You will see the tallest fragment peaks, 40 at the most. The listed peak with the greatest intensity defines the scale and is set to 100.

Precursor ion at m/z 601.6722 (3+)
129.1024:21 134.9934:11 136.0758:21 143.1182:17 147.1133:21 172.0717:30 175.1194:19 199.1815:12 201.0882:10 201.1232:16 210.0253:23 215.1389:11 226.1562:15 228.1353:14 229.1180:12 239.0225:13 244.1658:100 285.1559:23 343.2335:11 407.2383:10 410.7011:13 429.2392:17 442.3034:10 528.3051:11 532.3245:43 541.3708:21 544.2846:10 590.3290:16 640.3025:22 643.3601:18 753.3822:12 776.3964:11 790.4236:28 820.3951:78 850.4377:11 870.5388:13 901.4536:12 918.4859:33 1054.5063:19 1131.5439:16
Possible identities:
1) LGVHGPGSDIDTLVVVPK (probable)
Modified residues: none; Elemental formula: C81H135N21O25; Matched intensity: 42%; Observed mass: 1801.995 Da
Ion assignments:
244.1658,y2
820.3951,b9
129.1024,y1-H2O
541.3708,y5
147.1133,y1
143.1182,a2
1131.5439,b12-H2O
226.1562,y2-H2O
870.5388,y8
410.7011,b9^2
343.2335,y3
442.3034,y4
407.2383,b4

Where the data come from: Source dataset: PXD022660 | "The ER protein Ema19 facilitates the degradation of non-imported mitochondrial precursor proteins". Species in the dataset: Chlamydomonas reinhardtii and Saccharomyces cerevisiae. Sample conditions: material: cell lysate; medium: full medium with 2% glucose; extract: GFP-Trap co-immunoprecipitation, on-bead tryptic digest. For digestion, trypsin was used. Source instrument: Q Exactive HF. Charge deconvolution was applied to those fragments whose charge was readable.